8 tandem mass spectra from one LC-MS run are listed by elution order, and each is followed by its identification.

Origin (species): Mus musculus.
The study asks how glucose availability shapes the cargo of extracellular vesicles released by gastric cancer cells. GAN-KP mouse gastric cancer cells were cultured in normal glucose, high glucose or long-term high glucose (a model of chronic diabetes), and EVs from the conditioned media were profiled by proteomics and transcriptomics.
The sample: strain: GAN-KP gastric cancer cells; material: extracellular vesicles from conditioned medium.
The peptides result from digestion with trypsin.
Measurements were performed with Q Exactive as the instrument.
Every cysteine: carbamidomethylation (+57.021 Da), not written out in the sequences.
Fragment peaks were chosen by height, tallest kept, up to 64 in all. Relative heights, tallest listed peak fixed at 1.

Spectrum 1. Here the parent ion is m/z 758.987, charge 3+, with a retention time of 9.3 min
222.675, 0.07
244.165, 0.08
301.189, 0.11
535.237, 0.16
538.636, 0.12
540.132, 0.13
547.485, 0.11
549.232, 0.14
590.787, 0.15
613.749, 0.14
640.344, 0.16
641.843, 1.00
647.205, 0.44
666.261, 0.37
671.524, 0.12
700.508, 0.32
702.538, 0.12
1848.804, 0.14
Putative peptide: GRLPTDCCHEQCAAGCTGPK
Est. probability: 90%
Elemental formula: C88H143N31O32S4
Calculated monoisotopic mass: 2273.9398 Da
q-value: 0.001
Peaks accounted for: 244.165 is y2, 301.189 is y3, 549.232 is b9 2+, 613.749 is b10 2+, 640.344 is b6

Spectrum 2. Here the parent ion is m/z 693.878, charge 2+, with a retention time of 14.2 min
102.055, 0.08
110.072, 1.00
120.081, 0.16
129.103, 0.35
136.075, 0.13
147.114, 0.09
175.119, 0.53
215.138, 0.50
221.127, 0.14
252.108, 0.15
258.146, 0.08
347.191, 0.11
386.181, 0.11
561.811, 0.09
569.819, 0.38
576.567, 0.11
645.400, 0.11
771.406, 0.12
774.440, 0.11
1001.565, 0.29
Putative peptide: TFHNLEGSVVKR
Est. probability: 90%
Elemental formula: C61H99N19O18
Calculated monoisotopic mass: 1385.7415 Da
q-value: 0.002
Peaks accounted for: 102.055 is immonium E, 110.072 is immonium H, 120.081 is immonium F, 175.119 is y1, 221.127 is a2, 252.108 is internal HN, 386.181 is b3, 569.819 is y10 2+, 645.400 is y6, 774.440 is y7, 1001.565 is y9

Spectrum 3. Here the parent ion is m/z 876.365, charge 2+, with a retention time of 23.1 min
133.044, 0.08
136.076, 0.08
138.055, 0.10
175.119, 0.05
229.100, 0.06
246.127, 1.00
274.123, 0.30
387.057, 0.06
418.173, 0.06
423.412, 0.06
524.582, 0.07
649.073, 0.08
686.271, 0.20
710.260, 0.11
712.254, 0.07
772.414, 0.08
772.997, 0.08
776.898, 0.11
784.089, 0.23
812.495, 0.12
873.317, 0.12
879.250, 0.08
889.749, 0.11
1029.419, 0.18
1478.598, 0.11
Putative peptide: CIYNTAGVYCDQCK
Est. probability: 90%
Elemental formula: C72H110N20O25S3
Calculated monoisotopic mass: 1750.7113 Da
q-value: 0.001
Peaks accounted for: 133.044 is a1, 136.076 is immonium Y, 246.127 is a2, 274.123 is b2, 418.173 is y3-NH3, 710.260 is y5, 873.317 is y6, 1029.419 is y8, 1478.598 is y12

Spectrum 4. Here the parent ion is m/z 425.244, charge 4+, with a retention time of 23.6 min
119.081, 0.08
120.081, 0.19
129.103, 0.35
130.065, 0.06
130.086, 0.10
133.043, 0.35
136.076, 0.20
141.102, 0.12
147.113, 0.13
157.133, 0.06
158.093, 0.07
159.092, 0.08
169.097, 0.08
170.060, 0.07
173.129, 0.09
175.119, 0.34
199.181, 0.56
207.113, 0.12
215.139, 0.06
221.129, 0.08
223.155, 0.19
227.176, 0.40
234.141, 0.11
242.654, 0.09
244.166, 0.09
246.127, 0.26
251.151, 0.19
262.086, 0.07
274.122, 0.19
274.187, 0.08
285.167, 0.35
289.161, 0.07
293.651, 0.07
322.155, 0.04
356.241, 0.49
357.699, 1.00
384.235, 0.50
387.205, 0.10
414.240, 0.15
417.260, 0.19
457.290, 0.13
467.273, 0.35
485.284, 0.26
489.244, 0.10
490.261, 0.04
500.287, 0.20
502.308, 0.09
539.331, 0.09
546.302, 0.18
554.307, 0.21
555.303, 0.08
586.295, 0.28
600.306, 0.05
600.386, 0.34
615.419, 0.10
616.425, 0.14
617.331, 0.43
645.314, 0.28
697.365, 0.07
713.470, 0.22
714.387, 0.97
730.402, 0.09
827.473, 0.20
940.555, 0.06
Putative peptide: RAGVTCIILPAENRK
Est. probability: 99%
Elemental formula: C72H128N24O21S
Calculated monoisotopic mass: 1696.9407 Da
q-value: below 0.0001
Peaks accounted for: 129.103 is y1-H2O, 130.086 is y1-NH3, 133.043 is immonium C(cam), 141.102 is internal PA-CO, 147.113 is y1, 169.097 is internal PA, 199.181 is internal II-CO, 227.176 is internal II, 234.141 is b5-H2O 2+, 246.127 is internal CI-CO, 262.086 is internal TC, 274.122 is internal CI, 285.167 is b3, 356.241 is a4, 357.699 is y6 2+, 384.235 is b4, 387.205 is internal CII, 414.240 is y7 2+, 417.260 is y3, 457.290 is a5, 467.273 is b5-H2O, 485.284 is b5, 500.287 is internal CIIL, 546.302 is y4, 600.306 is y5-NH3, 617.331 is y5, 645.314 is b6, 697.365 is y6-NH3, 714.387 is y6, 827.473 is y7, 940.555 is y8

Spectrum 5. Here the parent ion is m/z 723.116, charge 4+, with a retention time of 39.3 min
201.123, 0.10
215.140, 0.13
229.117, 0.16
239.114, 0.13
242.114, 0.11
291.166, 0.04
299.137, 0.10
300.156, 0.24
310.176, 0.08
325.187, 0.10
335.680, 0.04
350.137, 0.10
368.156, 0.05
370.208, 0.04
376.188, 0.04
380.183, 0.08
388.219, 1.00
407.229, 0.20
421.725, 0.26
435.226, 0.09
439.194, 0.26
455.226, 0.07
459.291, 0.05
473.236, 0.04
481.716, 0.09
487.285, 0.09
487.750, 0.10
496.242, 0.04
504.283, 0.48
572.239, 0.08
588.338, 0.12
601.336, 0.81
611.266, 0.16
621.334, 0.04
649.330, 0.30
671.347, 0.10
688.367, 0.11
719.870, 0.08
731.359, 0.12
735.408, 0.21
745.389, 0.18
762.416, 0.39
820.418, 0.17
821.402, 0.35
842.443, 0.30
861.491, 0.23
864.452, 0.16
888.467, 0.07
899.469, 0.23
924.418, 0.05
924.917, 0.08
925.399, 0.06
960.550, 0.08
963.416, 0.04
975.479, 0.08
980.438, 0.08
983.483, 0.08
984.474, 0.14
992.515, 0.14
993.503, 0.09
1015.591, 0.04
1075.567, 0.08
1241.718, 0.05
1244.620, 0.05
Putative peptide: HTEAPLLVVDKPVMEDSEGPGSPPPYK
Est. probability: 99%
Elemental formula: C129H201N31O42S
Calculated monoisotopic mass: 2888.4266 Da
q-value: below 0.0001
Peaks accounted for: 239.114 is b2, 242.114 is internal PGS, 299.137 is internal GPGS, 310.176 is y2, 335.680 is y6-H2O 2+, 368.156 is b3, 407.229 is y3, 421.725 is y8 2+, 439.194 is b4, 455.226 is internal PPPY, 504.283 is y4, 572.239 is internal PVMED, 601.336 is y5, 621.334 is a6, 649.330 is b6, 671.347 is y6-NH3, 688.367 is y6, 745.389 is y7, 762.416 is b7, 842.443 is y8, 861.491 is b8, 899.469 is y9, 960.550 is b9

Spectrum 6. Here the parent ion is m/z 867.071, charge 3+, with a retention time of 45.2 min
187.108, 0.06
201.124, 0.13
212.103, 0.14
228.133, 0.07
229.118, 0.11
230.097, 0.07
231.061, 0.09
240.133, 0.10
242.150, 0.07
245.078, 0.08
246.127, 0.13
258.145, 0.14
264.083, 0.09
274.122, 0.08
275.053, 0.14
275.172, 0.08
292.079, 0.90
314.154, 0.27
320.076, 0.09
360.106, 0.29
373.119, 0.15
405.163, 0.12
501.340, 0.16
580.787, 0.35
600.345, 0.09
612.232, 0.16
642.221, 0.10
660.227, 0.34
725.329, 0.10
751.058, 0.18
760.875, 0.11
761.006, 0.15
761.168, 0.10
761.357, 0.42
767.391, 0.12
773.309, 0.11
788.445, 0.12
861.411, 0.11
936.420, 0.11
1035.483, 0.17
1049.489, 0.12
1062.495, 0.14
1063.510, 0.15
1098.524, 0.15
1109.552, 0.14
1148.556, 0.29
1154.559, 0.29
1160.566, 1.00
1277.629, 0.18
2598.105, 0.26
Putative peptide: MCLSSNGEHPNLVPCDATDLLQK
Est. probability: 90%
Elemental formula: C107H175N31O38S3
Calculated monoisotopic mass: 2598.1876 Da
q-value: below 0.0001
Peaks accounted for: 258.145 is y2-NH3, 264.083 is a2, 275.172 is y2, 292.079 is b2, 373.119 is internal PCD, 405.163 is b3, 501.340 is y4, 580.787 is y10 2+, 660.227 is internal PCDATD, 1063.510 is y9, 1154.559 is y21 2+, 1160.566 is y10

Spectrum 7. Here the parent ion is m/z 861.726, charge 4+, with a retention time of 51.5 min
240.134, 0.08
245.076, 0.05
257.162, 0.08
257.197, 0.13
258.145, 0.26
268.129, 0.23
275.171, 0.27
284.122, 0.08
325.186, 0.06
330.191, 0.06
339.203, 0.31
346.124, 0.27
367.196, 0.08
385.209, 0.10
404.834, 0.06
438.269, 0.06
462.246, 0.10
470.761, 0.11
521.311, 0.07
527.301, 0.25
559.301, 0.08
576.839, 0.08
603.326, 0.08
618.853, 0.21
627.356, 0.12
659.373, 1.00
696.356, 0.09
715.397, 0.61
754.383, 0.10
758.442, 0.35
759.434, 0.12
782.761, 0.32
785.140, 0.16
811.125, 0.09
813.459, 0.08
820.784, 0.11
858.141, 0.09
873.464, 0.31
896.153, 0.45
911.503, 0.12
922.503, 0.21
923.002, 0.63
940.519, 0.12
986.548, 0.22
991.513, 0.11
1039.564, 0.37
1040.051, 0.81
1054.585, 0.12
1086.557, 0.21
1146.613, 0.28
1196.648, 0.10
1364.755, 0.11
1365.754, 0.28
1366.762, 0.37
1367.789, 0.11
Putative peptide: KKTDELPQLVTLPHPNLHGPEILDVPSTVQK
Est. probability: 90%
Elemental formula: C155H255N41O47
Calculated monoisotopic mass: 3442.8824 Da
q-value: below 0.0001
Peaks accounted for: 245.076 is internal DE, 257.162 is y2-H2O, 257.197 is b2, 258.145 is y2-NH3, 275.171 is y2, 284.122 is internal GPE, 325.186 is internal PNL, 330.191 is y6 2+, 339.203 is internal LPQ, 346.124 is internal TDE, 385.209 is internal VPST, 438.269 is internal PQLV, 462.246 is b8-NH3 2+, 470.761 is b8 2+, 527.301 is b9 2+, 559.301 is internal PHPNL, 576.839 is b10 2+, 618.853 is b11-NH3 2+, 627.356 is b11 2+, 659.373 is y6, 696.356 is internal PHPNLH, 715.397 is b6, 758.442 is y7, 873.464 is y8, 896.153 is b24 3+, 922.503 is y17 2+, 940.519 is b8, 986.548 is y9, 1039.564 is y19 2+, 1146.613 is y21 2+, 1364.755 is y13-H2O

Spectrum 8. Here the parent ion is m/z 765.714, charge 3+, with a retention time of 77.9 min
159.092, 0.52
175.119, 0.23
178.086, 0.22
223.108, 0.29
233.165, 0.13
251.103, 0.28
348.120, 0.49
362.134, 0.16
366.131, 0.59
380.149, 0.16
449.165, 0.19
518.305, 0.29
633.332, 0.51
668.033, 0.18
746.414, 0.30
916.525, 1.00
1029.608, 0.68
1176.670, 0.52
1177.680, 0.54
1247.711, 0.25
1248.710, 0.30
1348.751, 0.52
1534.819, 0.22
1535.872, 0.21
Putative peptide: YSDYTMWTAFLGLLDQSKR
Est. probability: 99%
Elemental formula: C105H155N25O31S
Calculated monoisotopic mass: 2294.1042 Da
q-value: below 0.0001
Peaks accounted for: 159.092 is immonium W, 175.119 is y1, 223.108 is a2, 251.103 is b2, 348.120 is b3-H2O, 362.134 is internal DYT-H2O, 366.131 is b3, 380.149 is internal DYT, 518.305 is y4, 633.332 is y5, 746.414 is y6, 916.525 is y8, 1029.608 is y9, 1176.670 is y10, 1177.680 is y10 13C, 1247.711 is y11, 1248.710 is y11 13C, 1348.751 is y12, 1534.819 is y13